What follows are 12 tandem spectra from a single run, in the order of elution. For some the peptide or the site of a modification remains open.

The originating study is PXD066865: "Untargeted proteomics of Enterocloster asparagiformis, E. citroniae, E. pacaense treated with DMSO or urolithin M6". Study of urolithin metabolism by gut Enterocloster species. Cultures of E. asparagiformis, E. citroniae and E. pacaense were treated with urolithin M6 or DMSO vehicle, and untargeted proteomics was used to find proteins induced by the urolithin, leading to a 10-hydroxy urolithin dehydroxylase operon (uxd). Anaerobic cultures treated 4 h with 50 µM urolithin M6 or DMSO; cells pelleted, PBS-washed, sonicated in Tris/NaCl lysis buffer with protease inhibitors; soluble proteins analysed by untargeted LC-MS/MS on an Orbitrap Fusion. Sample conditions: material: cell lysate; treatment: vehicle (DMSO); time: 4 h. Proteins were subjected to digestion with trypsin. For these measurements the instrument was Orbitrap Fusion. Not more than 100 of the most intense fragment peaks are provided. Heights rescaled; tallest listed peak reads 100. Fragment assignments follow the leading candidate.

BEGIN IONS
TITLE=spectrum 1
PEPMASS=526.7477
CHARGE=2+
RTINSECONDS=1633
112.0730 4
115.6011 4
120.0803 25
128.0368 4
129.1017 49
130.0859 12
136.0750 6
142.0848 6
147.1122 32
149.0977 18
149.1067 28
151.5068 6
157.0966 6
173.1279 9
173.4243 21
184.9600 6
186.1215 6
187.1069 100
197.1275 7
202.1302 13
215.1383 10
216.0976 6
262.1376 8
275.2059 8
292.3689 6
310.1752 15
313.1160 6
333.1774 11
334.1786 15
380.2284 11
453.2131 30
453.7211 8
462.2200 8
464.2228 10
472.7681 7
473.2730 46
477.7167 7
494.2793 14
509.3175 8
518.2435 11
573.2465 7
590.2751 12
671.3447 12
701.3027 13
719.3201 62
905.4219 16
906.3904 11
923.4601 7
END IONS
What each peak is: 120.08 -> Imm-F; 129.10 -> y1-H2O+; 130.09 -> y1-NH3+; 147.11 -> y1+; 262.14 -> y2+; 333.18 -> y3+; 334.18 -> b2+; 453.21 -> y7++; 462.22 -> y4+; 518.24 -> precursor-NH3++; 573.25 -> y5-NH3+; 590.28 -> y5+; 701.30 -> y6-H2O+; 719.32 -> y6+; 905.42 -> y7+; 906.39 -> b7+
Possible identities: {"FK[+58.0055]EQEADK": "75%", "something unlisted": "25%"}

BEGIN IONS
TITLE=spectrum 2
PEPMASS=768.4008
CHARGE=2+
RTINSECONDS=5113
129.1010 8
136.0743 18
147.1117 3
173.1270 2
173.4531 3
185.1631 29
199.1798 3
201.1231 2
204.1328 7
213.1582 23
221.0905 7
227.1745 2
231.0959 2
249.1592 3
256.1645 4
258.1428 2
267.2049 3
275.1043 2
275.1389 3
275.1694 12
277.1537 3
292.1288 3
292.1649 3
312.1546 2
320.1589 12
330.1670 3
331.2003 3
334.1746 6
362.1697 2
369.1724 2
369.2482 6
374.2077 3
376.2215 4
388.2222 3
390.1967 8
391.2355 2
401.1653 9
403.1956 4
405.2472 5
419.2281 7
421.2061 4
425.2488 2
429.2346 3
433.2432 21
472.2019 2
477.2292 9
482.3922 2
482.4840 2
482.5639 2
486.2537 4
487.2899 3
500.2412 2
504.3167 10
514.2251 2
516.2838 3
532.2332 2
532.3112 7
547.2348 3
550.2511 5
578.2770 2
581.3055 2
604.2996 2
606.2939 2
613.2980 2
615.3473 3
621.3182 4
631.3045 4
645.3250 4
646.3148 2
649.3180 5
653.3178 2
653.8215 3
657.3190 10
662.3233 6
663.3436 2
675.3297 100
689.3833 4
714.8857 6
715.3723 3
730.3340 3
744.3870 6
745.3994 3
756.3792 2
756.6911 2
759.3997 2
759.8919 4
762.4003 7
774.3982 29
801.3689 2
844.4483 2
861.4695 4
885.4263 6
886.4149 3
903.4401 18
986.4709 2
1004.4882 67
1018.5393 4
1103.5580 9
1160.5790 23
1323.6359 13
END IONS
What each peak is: 129.10 -> y1-H2O+; 136.07 -> Imm-Y; 147.11 -> y1+; 173.13 -> internal VT-CO; 185.16 -> a2+; 201.12 -> internal VT; 204.13 -> y2+; 213.16 -> b2+; 221.09 -> internal YG; 231.10 -> internal TE; 249.16 -> internal LY-CO; 258.14 -> y3-NH3+; 275.17 -> y3+; 277.15 -> internal LY; 312.15 -> internal VTE-H2O; 320.16 -> internal YGV; 330.17 -> internal VTE; 334.17 -> internal LYG; 376.22 -> b3+; 390.20 -> y4+; 401.17 -> internal PTSN[+0.9840]; 405.25 -> a4+; 421.21 -> internal YGVT; 429.23 -> internal VTEV; 433.24 -> b4+; 472.20 -> internal PTSN[+0.9840]A; 477.23 -> y5+; 504.32 -> a5+; 532.31 -> b5+; 578.28 -> y6+; 615.35 -> b6-H2O+; 653.32 -> y13-H2O++; 653.82 -> y13-H2O++ isotope; 657.32 -> y7-H2O+; 662.32 -> y13++; 675.33 -> y7+; 744.39 -> b7-H2O+; 756.38 -> y8-H2O+; 759.40 -> precursor-H2O++; 759.89 -> precursor-NH3++; 762.40 -> b7+; 774.40 -> y8+; 861.47 -> b8+; 885.43 -> y9-H2O+; 886.41 -> y9-NH3+; 903.44 -> y9+; 986.47 -> y10-H2O+; 1004.49 -> y10+; 1103.56 -> y11+; 1160.58 -> y12+; 1323.64 -> y13+
Possible identities: {"VLYGVTEVPTSN[+0.9840]AGK": "99%"}

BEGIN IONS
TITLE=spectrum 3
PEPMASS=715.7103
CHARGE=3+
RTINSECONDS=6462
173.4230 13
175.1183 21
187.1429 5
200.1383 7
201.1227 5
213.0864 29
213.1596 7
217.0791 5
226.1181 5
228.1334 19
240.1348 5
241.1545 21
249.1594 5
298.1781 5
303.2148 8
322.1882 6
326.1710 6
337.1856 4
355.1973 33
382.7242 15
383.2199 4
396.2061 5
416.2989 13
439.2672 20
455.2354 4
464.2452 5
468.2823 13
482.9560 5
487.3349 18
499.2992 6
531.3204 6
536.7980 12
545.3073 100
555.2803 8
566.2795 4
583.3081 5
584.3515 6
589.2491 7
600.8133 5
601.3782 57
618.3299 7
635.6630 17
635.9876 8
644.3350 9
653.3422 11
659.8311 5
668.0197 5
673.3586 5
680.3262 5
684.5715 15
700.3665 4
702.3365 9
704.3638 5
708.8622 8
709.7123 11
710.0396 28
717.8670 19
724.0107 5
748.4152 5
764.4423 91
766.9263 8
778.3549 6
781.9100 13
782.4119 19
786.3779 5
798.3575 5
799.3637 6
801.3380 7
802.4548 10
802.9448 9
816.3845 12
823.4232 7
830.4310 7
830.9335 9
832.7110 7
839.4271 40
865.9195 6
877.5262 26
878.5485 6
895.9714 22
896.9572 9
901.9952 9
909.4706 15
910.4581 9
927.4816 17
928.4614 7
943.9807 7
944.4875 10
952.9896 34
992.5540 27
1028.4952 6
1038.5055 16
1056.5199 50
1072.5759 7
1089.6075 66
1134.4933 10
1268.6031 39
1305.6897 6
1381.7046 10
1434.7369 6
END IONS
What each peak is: 175.12 -> y1+; 200.14 -> y3-NH3++; 213.09 -> internal PD; 213.16 -> a2+; 228.13 -> internal IN; 241.15 -> b2+; 303.21 -> y2+; 326.17 -> internal PDI; 337.19 -> b3-H2O+; 355.20 -> b3+; 382.72 -> y6++; 416.30 -> y3+; 439.27 -> y7++; 455.24 -> b8-H2O++; 464.25 -> b8++; 468.28 -> b4+; 487.33 -> y4+; 536.80 -> y9-NH3++; 545.31 -> y9++; 566.28 -> b5-NH3+; 583.31 -> b5+; 584.35 -> y5-NH3+; 601.38 -> y5+; 635.66 -> y16+++; 644.34 -> y11-H2O++; 653.34 -> y11++; 673.36 -> y17+++; 708.86 -> y12-H2O++; 709.71 -> precursor-H2O+++; 710.04 -> precursor-NH3+++; 717.87 -> y12++; 764.44 -> y6+; 781.91 -> y13++; 782.41 -> y13++ isotope; 823.42 -> b7-NH3+; 830.43 -> y14-H2O++; 830.93 -> y14-H2O++ isotope; 839.43 -> y14++; 877.53 -> y7+; 895.97 -> y15++; 909.47 -> b8-H2O+; 910.46 -> b8-NH3+; 927.48 -> b8+; 943.98 -> y16-H2O++; 944.49 -> y16-NH3++; 952.99 -> y16++; 992.55 -> y8+; 1038.51 -> b9-H2O+; 1056.52 -> b9+; 1072.58 -> y9-NH3+; 1089.61 -> y9+; 1268.60 -> b11+; 1305.69 -> y11+; 1434.74 -> y12+
Possible identities: {"[+27.9949]-VINLDKESEPDIYNAIKR": "85%", "something unlisted": "15%"}

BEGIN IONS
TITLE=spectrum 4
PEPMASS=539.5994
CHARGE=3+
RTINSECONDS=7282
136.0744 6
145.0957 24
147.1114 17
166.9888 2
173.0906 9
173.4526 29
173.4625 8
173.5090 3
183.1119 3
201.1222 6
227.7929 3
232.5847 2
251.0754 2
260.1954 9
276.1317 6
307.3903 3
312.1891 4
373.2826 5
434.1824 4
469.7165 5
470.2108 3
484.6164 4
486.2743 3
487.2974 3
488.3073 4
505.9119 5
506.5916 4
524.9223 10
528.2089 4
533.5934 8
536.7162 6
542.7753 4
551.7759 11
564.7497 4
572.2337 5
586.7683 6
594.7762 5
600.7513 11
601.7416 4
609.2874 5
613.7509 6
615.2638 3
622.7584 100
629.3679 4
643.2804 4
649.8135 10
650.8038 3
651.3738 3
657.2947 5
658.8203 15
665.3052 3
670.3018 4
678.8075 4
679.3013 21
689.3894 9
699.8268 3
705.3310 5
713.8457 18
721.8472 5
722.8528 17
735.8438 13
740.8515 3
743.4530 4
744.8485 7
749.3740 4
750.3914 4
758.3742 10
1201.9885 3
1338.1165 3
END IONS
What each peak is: 136.07 -> Imm-Y; 145.10 -> a2+; 147.11 -> y1+; 173.09 -> b2+; 260.20 -> y2+; 373.28 -> y3+; 488.31 -> y4+; 505.91 -> y13+++; 533.59 -> precursor-H2O+++; 609.29 -> y10++; 649.81 -> y11-H2O++; 651.37 -> y5+; 658.82 -> y11++; 713.85 -> y12-H2O++; 722.85 -> y12++; 749.37 -> y13-H2O++; 758.37 -> y13++
Possible identities: {"TAQVDSINVYDILK with a calcium ion in place of two protons (+37.947 Da) (unlocalised)": "90%"}

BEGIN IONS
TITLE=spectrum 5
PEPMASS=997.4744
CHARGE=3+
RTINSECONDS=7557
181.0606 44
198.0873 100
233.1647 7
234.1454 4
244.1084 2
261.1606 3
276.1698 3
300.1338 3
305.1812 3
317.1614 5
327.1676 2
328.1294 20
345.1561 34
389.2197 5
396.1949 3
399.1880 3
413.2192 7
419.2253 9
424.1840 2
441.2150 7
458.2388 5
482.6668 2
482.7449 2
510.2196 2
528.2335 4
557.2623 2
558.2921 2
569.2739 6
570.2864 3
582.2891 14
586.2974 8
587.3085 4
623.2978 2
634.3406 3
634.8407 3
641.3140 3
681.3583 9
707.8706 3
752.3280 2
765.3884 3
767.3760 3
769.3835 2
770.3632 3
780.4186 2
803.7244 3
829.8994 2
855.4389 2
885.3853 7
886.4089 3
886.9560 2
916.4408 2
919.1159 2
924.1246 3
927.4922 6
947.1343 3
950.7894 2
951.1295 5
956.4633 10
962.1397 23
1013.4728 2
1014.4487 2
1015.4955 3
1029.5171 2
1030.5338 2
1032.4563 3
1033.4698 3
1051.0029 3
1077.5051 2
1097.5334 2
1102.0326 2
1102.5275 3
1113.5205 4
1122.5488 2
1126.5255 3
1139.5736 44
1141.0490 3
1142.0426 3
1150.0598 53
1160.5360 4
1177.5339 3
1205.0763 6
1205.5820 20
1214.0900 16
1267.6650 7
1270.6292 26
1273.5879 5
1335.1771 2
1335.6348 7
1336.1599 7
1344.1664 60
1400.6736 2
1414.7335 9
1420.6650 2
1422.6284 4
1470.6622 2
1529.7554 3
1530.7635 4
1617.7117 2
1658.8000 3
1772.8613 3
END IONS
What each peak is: nothing assigned
Possible identities: no peptide assigned

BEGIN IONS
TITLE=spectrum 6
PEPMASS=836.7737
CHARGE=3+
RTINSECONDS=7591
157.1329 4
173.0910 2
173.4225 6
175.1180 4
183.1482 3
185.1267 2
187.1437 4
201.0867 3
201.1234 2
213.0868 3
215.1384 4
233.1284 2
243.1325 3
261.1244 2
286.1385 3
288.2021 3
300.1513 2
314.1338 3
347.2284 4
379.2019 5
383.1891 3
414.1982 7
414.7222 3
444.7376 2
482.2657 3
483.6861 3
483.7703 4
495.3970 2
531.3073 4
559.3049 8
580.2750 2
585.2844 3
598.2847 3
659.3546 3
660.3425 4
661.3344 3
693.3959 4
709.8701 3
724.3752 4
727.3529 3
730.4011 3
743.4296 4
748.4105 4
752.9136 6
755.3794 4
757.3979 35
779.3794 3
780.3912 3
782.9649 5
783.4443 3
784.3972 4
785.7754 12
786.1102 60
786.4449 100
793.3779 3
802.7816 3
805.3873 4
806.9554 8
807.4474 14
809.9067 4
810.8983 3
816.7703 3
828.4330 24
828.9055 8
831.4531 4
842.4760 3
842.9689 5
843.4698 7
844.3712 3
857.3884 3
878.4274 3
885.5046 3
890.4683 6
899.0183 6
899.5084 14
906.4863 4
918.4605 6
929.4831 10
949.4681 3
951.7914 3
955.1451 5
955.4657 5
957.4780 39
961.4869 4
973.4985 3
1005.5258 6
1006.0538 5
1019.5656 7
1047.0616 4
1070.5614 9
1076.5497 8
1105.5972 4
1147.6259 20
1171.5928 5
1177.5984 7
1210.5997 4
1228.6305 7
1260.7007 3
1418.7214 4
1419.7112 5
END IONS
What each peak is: 175.12 -> y1+; 288.20 -> y2+; 379.20 -> y6++; 414.72 -> y7++; 444.74 -> b8-H2O++; 531.31 -> y4+; 659.35 -> b12-H2O++; 660.34 -> y5+; 709.87 -> b13-H2O++; 730.40 -> b6-H2O+; 748.41 -> b6+; 757.40 -> y6+; 828.43 -> y7+; 831.45 -> b7-H2O+; 906.49 -> b8+; 957.48 -> y8+; 1019.57 -> b9+; 1070.56 -> y9+; 1147.63 -> b10+; 1171.59 -> y10+; 1210.60 -> y11-H2O+; 1228.63 -> y11+; 1418.72 -> b13-H2O+; 1419.71 -> b13-NH3+
Possible identities: {"KLYETLTGIQMGTIEAPEGWIR isolated at M+2": "99%"}

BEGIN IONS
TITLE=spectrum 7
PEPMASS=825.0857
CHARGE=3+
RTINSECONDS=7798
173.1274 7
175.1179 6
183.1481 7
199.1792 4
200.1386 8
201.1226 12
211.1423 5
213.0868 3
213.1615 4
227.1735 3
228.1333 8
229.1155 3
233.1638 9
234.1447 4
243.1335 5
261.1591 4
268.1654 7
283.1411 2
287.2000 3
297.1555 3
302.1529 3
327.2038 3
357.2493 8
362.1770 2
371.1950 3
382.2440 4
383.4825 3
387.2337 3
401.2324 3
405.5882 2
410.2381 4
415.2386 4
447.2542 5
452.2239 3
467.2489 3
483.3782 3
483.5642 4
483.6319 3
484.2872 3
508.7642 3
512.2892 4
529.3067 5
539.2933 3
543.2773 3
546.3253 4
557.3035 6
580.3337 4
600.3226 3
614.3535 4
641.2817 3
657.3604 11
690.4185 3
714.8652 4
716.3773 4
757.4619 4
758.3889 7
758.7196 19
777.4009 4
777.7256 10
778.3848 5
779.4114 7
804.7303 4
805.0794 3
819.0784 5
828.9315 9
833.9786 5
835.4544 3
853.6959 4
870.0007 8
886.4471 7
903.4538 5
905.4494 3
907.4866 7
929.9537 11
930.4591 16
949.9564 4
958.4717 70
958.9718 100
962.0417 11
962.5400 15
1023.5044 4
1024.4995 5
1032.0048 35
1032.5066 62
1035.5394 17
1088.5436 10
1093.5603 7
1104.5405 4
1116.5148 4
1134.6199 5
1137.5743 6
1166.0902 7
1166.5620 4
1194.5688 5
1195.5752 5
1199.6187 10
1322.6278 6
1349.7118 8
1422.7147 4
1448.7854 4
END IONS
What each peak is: 175.12 -> y1+; 268.17 -> internal GPL; 297.16 -> b4+; 382.24 -> a5+; 410.24 -> b5+; 539.29 -> b6-H2O+; 557.30 -> b6+; 657.36 -> y12++; 714.87 -> y13++; 757.46 -> y6+; 779.41 -> y14++; 819.08 -> precursor-NH3+++; 828.93 -> y15++; 886.45 -> y16++; 929.95 -> y17++; 930.46 -> y17++ isotope; 949.96 -> y18-NH3++; 958.47 -> y18++; 958.97 -> y18++ isotope; 1023.50 -> y19-NH3++; 1032.00 -> y19++; 1032.51 -> y19++ isotope; 1088.54 -> y20++
Possible identities: {"AAGPLFGSDVEDEGIAADLEALRR isolated at M+1": "90%"}

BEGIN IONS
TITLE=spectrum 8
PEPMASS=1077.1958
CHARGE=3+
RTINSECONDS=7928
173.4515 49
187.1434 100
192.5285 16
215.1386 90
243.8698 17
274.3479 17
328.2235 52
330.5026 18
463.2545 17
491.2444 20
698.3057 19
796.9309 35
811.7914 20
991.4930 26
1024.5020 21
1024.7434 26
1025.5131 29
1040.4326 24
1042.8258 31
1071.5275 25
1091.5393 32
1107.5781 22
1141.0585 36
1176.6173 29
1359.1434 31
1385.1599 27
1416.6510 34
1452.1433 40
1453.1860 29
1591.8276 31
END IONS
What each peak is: nothing assigned
Possible identities: not identified

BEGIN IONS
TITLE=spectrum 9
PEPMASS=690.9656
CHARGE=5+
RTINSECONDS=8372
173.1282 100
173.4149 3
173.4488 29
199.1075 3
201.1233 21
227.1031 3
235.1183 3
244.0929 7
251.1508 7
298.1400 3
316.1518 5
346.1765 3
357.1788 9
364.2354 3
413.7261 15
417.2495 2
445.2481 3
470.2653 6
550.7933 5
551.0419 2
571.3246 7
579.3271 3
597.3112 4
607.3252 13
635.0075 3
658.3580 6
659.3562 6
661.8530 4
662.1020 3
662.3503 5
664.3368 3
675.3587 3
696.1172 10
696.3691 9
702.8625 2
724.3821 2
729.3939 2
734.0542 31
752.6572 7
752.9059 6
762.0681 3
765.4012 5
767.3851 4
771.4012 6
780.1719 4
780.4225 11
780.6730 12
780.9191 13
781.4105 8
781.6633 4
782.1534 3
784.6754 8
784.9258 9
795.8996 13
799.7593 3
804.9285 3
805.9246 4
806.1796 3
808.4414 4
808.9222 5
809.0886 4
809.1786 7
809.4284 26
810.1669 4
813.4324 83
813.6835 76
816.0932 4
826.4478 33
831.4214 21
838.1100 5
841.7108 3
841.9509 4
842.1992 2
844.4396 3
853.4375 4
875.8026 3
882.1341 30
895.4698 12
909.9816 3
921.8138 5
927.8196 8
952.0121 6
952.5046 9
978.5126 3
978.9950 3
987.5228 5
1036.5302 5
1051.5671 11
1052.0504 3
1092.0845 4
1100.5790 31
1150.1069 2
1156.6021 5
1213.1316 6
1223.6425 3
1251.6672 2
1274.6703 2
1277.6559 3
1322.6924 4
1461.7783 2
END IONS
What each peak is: 173.13 -> a2+; 199.11 -> internal PT; 201.12 -> b2+; 227.10 -> internal PE; 235.12 -> internal HP; 244.09 -> internal DQ; 251.15 -> internal LH; 298.14 -> b3-H2O+; 316.15 -> b3+; 346.18 -> internal PTF; 357.18 -> internal LDQ; 364.24 -> internal LLH; 413.73 -> y10++; 417.25 -> y5+; 445.25 -> internal PTFV; 470.27 -> y11++; 571.32 -> y7+; 597.31 -> y20+++; 635.01 -> y21+++; 658.36 -> y8+; 729.39 -> y9+; 734.05 -> y24+++; 767.39 -> y17++; 795.90 -> y18++; 808.44 -> y10-H2O+; 809.43 -> y10-NH3+; 816.09 -> y26+++; 826.45 -> y10+; 831.42 -> y19++; 838.11 -> b24+++; 875.80 -> b25+++; 882.13 -> y28+++; 895.47 -> y20++; 927.82 -> y29+++; 952.01 -> y21++; 978.51 -> y22-H2O++; 987.52 -> y22++; 1052.05 -> y23++; 1100.58 -> y24++; 1150.11 -> y25++; 1223.64 -> y26++; 1251.67 -> b11+; 1322.69 -> y28++
Possible identities: {"SLDQLLHPTFVPEALKAGEVIGSALPASPGAAAGK, carrying a potassium ion in place of a proton (+37.956 Da) at an undetermined site": "90%"}

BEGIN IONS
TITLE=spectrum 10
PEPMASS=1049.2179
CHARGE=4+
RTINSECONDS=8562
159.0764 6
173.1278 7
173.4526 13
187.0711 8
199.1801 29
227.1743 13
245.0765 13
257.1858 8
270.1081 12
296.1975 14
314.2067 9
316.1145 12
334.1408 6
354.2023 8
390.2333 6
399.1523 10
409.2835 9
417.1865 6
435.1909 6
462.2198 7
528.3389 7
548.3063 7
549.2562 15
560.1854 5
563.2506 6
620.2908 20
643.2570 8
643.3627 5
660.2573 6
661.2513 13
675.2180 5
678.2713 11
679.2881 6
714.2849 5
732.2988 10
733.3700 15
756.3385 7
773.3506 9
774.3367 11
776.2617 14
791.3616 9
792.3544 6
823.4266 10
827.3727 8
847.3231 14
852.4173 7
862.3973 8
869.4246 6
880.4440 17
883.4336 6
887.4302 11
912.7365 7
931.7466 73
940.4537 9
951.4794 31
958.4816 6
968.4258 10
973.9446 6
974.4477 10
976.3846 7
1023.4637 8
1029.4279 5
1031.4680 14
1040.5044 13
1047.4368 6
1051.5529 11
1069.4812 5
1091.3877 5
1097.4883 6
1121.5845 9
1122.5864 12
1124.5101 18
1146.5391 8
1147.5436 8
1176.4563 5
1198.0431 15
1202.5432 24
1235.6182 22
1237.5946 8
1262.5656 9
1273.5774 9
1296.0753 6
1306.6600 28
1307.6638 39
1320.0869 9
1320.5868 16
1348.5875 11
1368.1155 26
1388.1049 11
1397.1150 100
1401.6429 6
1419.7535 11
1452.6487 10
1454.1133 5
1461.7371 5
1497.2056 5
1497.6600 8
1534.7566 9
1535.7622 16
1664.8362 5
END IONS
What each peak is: 199.18 -> a2+; 227.17 -> b2+; 270.11 -> internal PGD; 296.20 -> b3-H2O+; 314.21 -> b3+; 316.11 -> internal DEA; 390.23 -> y3+; 399.15 -> internal PGDE; 409.28 -> b4-H2O+; 528.34 -> b5+; 548.31 -> y5+; 643.36 -> b6+; 732.30 -> internal PGDEFW; 823.43 -> y7+; 869.42 -> b8-H2O+; 887.43 -> b8+; 931.75 -> y22+++; 940.45 -> b9-H2O+; 958.48 -> b9+; 973.94 -> y15++; 974.45 -> y23+++; 1031.47 -> y16++; 1124.51 -> y17++; 1198.04 -> y18++; 1202.54 -> b11+; 1262.57 -> y19++; 1273.58 -> b12+; 1320.09 -> y20++; 1320.59 -> y20++ isotope; 1348.59 -> y21++; 1388.10 -> y22-H2O++; 1397.12 -> y22++; 1401.64 -> b13+; 1452.65 -> y23-NH3++
Possible identities: {"LISITDDEAEDAQPGDEFWDEDQDRWFFFQASGK[+58.0055]K": "60%", "LISITDDEAEDAQPGDEFWDEDQDRWFFFQASGKK[+58.0055]": "10%", "something unlisted": "30%"}
Positional isomers that this scan does not fully resolve.

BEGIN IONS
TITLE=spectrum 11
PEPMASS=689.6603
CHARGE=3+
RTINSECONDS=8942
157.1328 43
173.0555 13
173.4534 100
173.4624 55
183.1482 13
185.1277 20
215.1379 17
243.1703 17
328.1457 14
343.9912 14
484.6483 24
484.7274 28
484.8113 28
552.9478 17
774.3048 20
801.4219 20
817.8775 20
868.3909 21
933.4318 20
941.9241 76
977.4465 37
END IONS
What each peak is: nothing assigned
Possible identities: no confident match

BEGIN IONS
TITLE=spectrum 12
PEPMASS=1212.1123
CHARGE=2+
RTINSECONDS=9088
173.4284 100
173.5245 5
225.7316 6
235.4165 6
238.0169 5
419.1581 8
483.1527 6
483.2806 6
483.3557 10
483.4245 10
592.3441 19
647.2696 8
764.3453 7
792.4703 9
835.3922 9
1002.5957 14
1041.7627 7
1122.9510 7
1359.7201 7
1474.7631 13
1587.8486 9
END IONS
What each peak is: 419.16 -> b4-H2O+; 592.34 -> y5+; 647.27 -> b6-H2O+; 764.35 -> b7+; 792.47 -> y7+; 835.39 -> b8+; 1002.60 -> y9+; 1359.72 -> y13+; 1474.76 -> y14+; 1587.85 -> y15+
Possible identities: {"DYGTIDVALDGDNAPITVANFLK isolated at M+1": "90%"}